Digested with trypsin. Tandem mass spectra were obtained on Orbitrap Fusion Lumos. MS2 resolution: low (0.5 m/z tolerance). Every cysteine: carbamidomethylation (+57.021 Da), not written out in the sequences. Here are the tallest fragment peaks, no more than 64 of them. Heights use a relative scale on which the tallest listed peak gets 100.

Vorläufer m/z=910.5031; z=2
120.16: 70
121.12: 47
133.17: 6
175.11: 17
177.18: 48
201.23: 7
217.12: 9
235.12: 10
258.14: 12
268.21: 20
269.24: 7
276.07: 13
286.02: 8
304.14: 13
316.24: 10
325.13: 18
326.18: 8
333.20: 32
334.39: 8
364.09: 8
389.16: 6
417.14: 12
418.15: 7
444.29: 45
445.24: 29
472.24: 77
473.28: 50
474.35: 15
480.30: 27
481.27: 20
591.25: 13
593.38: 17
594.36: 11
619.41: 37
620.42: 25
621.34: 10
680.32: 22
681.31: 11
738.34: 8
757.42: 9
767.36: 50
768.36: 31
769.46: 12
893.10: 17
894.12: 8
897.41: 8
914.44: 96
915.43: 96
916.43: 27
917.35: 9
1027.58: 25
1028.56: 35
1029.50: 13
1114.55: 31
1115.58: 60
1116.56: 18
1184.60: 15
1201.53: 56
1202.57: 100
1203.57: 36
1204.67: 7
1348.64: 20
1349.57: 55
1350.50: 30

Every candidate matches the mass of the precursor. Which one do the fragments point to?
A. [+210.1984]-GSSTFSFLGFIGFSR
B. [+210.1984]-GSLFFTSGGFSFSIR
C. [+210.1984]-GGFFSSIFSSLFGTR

Candidate C.

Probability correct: 0.90
Interpreted peaks: {"imm. F": 120.16, "y1": 175.11, "y2-H2O": 258.14, "b1": 268.21, "y2": 276.07, "y3-NH3": 316.24, "b2": 325.13, "y3": 333.20, "a3": 444.29, "b3": 472.24, "y4": 480.30, "a4": 591.25, "y5": 593.38, "b4": 619.41, "y6": 680.32, "y6 iso1": 681.31, "y7": 767.36, "y7 iso1": 768.36, "y8-NH3": 897.41, "y8": 914.44, "y9": 1027.58, "y10": 1114.55, "y11-NH3": 1184.60, "y11": 1201.53, "y12": 1348.64}